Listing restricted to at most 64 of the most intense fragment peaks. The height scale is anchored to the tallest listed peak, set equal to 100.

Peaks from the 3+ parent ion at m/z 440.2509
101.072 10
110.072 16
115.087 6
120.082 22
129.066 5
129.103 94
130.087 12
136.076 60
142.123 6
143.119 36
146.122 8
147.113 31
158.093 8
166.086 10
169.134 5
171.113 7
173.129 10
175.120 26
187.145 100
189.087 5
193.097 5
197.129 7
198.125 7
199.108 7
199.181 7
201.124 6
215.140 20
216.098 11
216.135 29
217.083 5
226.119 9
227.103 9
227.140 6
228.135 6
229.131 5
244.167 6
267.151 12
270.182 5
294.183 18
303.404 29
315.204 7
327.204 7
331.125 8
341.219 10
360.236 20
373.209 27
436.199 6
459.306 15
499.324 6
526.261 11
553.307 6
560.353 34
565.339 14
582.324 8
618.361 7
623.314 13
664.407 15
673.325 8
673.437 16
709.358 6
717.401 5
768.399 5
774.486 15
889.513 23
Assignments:
  175.120 y1 +R
  360.236 y3 +GK
  459.306 y4 +V
  560.353 y5 +T
  673.437 y6 +L
  774.486 y7 +T
  889.513 y8 +D
  215.140 b2 +TL
  158.093 y1-NH3
  197.129 b2-H2O
  187.145 a2
  331.125 internal TND
Sequence: TLTNDTLTVGKR, secure, 99%
Theoretical neutral mass: 1317.7252 Da
Explained intensity: 30%
Bond coverage: 8 of 11
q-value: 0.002
Protein match: GTPase Era, mitochondrial (Dmel\CG7488, Q9VG07)
Location: 199-210
Precursor neutral mass: 1317.731 Da

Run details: The analysed material came from Drosophila melanogaster. Proteolysis was carried out with trypsin. Fragmentation mode: HCD.